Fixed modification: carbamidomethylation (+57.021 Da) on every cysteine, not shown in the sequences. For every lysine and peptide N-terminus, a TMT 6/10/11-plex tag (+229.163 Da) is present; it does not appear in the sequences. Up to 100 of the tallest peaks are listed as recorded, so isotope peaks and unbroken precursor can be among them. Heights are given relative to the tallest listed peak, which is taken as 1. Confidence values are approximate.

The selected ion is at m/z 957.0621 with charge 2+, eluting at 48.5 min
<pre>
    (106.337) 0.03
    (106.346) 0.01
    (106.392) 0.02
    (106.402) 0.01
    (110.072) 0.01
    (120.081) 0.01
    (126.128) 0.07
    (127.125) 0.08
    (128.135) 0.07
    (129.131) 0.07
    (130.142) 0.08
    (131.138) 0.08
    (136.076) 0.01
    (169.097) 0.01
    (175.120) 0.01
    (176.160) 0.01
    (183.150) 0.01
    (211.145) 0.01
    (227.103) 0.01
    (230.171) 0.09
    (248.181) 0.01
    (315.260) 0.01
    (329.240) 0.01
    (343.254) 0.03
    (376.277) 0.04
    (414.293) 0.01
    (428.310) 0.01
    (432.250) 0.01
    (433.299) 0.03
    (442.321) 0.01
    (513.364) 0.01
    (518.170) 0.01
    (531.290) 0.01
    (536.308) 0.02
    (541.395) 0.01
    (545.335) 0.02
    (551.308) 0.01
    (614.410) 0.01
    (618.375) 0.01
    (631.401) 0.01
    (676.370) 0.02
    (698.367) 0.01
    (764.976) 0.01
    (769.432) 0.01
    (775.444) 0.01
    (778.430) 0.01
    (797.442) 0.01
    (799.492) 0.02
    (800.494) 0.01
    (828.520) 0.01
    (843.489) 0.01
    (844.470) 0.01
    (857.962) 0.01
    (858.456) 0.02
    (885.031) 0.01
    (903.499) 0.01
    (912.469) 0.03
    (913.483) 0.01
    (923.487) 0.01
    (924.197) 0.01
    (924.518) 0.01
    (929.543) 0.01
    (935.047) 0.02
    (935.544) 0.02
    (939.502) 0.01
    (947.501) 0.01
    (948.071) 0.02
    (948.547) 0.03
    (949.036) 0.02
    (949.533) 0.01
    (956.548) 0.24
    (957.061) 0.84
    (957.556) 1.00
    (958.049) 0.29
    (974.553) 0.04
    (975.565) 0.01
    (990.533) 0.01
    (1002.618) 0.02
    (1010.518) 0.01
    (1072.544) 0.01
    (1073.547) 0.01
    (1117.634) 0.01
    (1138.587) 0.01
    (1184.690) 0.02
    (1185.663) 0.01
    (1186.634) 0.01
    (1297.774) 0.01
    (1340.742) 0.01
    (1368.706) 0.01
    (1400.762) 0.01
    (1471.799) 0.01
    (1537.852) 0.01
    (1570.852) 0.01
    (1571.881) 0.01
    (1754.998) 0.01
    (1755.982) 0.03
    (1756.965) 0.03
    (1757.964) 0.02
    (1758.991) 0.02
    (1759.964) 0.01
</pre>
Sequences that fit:
  IVATTLSNPELFK + a sodium ion in place of a proton (+21.982 Da) (site open) (35%)
Neutral mass: 1912.110 Da
Ions assigned:
376.277  y(1)
1400.762  y(10)
1471.799  y(11)
1570.852  y(12)
343.254  b(1)
442.321  b(2)
513.364  b(3)
614.410  b(4)
1537.852  b(12)
769.432  y(4)-H2O
315.260  a(1)
948.547  precursor-NH3++
957.061  precursor++
120.081  immonium F
230.171  tag ion
126.128  reporter ion
127.125  reporter ion
128.135  reporter ion
129.131  reporter ion
130.142  reporter ion
131.138  reporter ion
957.556  precursor++ iso1

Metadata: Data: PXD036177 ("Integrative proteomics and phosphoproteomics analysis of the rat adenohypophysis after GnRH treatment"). The specimen is from Rattus norvegicus. Conditions of this sample: material: adenohypophysis; multiplexed conditions: negative control and GnRH (gonadorelin) treated. The digestion used trypsin. Acquisition details: instrument Q Exactive HF, fragmentation HCD.